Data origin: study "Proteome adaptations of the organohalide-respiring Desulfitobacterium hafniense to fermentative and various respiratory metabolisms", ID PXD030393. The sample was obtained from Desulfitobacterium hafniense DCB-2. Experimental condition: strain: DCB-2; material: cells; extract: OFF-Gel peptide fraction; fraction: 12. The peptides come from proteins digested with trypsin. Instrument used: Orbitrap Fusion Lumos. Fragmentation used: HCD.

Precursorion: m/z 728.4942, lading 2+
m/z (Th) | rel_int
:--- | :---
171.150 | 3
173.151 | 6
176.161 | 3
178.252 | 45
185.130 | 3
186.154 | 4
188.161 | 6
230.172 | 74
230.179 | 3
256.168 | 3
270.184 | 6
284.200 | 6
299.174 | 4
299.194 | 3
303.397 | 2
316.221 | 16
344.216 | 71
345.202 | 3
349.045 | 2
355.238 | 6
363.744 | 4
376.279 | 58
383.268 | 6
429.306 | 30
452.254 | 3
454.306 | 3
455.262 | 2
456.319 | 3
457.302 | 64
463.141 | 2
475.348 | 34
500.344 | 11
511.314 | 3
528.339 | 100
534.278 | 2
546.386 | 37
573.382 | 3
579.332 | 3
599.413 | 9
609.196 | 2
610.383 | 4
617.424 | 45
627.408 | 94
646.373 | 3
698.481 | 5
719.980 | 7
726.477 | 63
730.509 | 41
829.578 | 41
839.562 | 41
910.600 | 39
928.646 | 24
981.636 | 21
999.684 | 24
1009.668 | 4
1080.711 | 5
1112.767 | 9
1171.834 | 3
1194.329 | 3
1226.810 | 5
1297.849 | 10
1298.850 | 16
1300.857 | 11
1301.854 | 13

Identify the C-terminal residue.
Lysine (K)

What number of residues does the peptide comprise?
10 residues in total.

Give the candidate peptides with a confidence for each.
[+229.1629]-NLAVVLAAVK[+229.1629]
Posterior probability: 0.99

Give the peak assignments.
y(1) = 376.28; y(2) = 475.35; y(3) = 546.39; y(4) = 617.42; y(5) = 730.51; y(6) = 829.58; y(7) = 928.65; y(8) = 999.68; y(8)²⁺ = 500.34; y(9) = 1112.77; b(1) = 344.22; b(2) = 457.30; b(3) = 528.34; b(4) = 627.41; b(5) = 726.48; b(6) = 839.56; b(7) = 910.60; b(8) = 981.64; b(9) = 1080.71; y(4)-H2O = 599.41; b(3)-NH3 = 511.31; b(4)-NH3 = 610.38; a(1) = 316.22; a(2) = 429.31; a(5) = 698.48; parent-NH3²⁺ = 719.98; internal LA = 185.13; internal LAA = 256.17; internal AVV = 270.18; internal LAV = 284.20; internal VLAA = 355.24; internal LAVV = 383.27; tag ion = 230.17

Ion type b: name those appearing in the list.
b1, b2, b3, b4, b5, b6, b7, b8 and b9.

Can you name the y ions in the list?
y1, y2, y3, y4, y5, y6, y7, y8 and y9.